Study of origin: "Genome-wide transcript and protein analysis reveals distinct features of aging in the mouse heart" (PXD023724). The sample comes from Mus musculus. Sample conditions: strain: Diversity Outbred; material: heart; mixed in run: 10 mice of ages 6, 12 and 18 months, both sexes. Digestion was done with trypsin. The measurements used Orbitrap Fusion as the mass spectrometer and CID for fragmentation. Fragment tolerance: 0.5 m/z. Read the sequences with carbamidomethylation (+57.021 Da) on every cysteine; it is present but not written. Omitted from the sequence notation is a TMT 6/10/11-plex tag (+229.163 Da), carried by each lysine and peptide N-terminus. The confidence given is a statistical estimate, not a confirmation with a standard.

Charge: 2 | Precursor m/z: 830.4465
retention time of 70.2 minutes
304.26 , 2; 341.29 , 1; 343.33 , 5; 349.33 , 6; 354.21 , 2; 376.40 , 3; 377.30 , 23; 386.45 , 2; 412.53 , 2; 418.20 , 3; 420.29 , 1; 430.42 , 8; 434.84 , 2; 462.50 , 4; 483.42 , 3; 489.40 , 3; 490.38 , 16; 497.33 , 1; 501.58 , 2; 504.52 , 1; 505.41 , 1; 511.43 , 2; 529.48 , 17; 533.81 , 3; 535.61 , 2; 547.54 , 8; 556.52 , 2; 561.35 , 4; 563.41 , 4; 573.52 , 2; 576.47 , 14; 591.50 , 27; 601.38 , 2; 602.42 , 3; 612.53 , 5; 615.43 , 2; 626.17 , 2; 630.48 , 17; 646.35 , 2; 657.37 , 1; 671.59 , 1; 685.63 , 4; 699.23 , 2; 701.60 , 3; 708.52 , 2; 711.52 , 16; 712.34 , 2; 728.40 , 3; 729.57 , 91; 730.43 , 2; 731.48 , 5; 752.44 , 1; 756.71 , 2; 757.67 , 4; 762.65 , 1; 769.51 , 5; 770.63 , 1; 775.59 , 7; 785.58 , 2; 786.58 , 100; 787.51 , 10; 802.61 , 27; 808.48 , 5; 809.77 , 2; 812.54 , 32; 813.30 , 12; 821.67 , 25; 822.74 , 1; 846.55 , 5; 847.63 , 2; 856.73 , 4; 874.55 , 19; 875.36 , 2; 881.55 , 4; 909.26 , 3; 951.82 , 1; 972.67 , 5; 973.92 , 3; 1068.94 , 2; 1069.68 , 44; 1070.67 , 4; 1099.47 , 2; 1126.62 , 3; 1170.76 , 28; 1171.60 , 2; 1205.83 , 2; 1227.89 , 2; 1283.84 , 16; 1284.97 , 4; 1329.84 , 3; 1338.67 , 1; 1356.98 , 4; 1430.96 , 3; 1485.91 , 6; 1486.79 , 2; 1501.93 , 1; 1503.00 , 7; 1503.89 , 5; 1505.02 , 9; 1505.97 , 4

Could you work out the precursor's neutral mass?
(m/z − 1.00728) × 2 = 1658.878 Da.

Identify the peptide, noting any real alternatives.
FITPSVPQQEER (prob. 0.99)

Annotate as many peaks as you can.
304.26 (y_2), 349.33 (a_1), 377.30 (b_1), 462.50 (a_2), 490.38 (b_2), 561.35 (y_4), 563.41 (a_3), 591.50 (b_3), 757.67 (b_5-H2O), 769.51 (y_6-NH3), 770.63 (y_6-NH3 isotope), 775.59 (b_5), 786.58 (y_6), 787.51 (y_6 isotope), 821.67 (prec-H2O++), 856.73 (b_6-H2O), 874.55 (b_6), 875.36 (b_6 isotope), 972.67 (y_8), 1069.68 (y_9), 1070.67 (y_9 isotope), 1170.76 (y_10), 1171.60 (y_10 isotope), 1283.84 (y_11), 1284.97 (y_11 isotope), 1356.98 (b_10), 1485.91 (b_11), 1486.79 (b_11 isotope)

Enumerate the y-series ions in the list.
y2, y4, y6, y8, y9, y10 and y11.

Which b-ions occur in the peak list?
b1, b2, b3, b5, b6, b10 and b11.

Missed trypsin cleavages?
No site was missed.

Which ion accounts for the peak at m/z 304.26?
m/z 304.26 is identified as y_2, representing the last 2 residues (ER), charge 1+.